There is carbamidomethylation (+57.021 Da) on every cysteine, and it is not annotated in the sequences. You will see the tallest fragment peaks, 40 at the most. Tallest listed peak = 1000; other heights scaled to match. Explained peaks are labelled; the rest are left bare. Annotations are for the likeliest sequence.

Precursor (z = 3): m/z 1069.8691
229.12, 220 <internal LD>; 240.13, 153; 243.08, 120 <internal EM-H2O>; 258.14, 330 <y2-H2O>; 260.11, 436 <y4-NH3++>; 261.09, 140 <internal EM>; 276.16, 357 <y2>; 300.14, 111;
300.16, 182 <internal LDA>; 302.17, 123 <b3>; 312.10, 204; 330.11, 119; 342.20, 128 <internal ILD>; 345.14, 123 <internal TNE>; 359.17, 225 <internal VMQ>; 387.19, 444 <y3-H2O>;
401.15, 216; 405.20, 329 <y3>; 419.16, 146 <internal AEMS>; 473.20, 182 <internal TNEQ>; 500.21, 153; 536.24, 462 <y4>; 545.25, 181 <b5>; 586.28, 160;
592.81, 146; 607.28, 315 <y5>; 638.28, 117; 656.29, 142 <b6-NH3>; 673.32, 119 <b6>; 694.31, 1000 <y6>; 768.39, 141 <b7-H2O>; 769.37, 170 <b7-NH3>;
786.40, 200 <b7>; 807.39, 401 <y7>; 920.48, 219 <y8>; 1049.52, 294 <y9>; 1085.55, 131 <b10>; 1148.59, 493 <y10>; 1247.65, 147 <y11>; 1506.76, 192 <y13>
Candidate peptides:
#1 SITNEQILDAVAEMSVMQVVELISAMEEK 99%
Theoretical neutral mass: 3206.5761 Da
Share of listed intensity explained: 85%
Backbone bonds with an ion: 16 of 28
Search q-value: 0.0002

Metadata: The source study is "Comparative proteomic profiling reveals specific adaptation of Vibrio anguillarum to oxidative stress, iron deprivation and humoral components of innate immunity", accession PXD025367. Taxonomy: Vibrio anguillarum. Proteins were cut into peptides with trypsin. Setup: Q Exactive, HCD.